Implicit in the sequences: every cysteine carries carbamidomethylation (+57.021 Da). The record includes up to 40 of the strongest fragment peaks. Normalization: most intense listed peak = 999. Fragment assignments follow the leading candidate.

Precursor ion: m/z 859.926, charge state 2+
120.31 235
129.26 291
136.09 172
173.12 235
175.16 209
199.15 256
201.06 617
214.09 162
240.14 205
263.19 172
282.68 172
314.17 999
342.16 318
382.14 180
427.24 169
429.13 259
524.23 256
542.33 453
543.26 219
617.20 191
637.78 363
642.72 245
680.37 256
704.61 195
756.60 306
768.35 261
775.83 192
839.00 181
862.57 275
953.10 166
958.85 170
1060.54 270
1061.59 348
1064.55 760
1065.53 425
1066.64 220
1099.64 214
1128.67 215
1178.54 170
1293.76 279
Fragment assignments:
| m/z | ion |
|---|---|
| 175.16 | y1 +R |
| 862.57 | y8 |
| 1064.55 | y10 +N(deam)S |
| 201.06 | b2 +AE |
| 314.17 | b3 +L |
| 427.24 | b4 +I |
| 542.33 | b5 +D |
| 524.23 | b5-H2O |
| 173.12 | a2 |
| 543.26 | b5 isotope |
| 1065.53 | y10 isotope |
Suggested sequence: AELIDIN(deam)SASAEELSR
Confidence: good
PTMs: deamidation on N7
Chemical formula: C71H119N19O30
Bond coverage: 7 of 15
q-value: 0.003
Residues whose order the peaks leave open: A1-E2, N7-S8, A9-S15

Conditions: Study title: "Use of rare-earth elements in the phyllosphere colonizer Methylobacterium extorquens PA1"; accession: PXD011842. The sample comes from Methylorubrum extorquens PA1. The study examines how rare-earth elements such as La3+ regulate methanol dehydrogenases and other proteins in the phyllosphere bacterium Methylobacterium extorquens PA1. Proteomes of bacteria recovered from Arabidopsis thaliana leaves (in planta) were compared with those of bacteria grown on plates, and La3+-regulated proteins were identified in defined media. Conditions of this sample: strain: PA1; material: bacterial cells. Cleavage enzyme: trypsin. Mass spectrometer: Orbitrap Fusion. Fragmentation method: HCD. The fragment scans are low resolution (about ±0.5 m/z).